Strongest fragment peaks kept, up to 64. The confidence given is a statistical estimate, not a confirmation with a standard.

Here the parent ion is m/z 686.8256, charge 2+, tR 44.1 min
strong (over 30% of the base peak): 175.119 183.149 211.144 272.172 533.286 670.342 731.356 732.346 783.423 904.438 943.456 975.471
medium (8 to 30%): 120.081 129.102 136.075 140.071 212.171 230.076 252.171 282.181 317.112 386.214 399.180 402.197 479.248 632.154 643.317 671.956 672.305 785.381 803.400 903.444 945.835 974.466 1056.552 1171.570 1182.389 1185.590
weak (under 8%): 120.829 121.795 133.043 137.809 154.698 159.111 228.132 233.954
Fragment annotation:
175.119,y(1) +R
272.172,y(2) +P
386.214,y(3) +N
533.286,y(4) +F
670.342,y(5) +H
783.423,y(6) +L
943.456,y(7) +C(cam)
1056.552,y(8) +L
1171.570,y(9) +N(deam)
643.317,y(10)++ +N
317.112,b(3) +SNN(deam)
230.076,internal NN(deam)
399.180,internal HFN
120.081,immonium F
133.043,immonium C(cam)
Best hit: SNN(deam)LC(cam)LHFNPR, probability 0.80; SN(deam)NLC(cam)LHFNPR, probability 0.20
Protein match: Galectin-1 (LGALS1, P09382) | Organism: Homo sapiens | Observed mass: 1371.637 Da

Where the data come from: Sample source (organism): Homo sapiens. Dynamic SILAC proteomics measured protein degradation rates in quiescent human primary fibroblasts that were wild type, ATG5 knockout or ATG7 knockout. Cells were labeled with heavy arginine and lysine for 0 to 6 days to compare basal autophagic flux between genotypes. Sample details: strain: HCA2-hTert; material: primary fibroblasts; genotype: wild type; treatment: heavy SILAC labeling (13C6 Arg, 13C6 Lys); time: 0 days of labeling; medium: SILAC MEM with 15% dialyzed FBS; setting: confluent quiescent culture. Peptide fragmentation: HCD.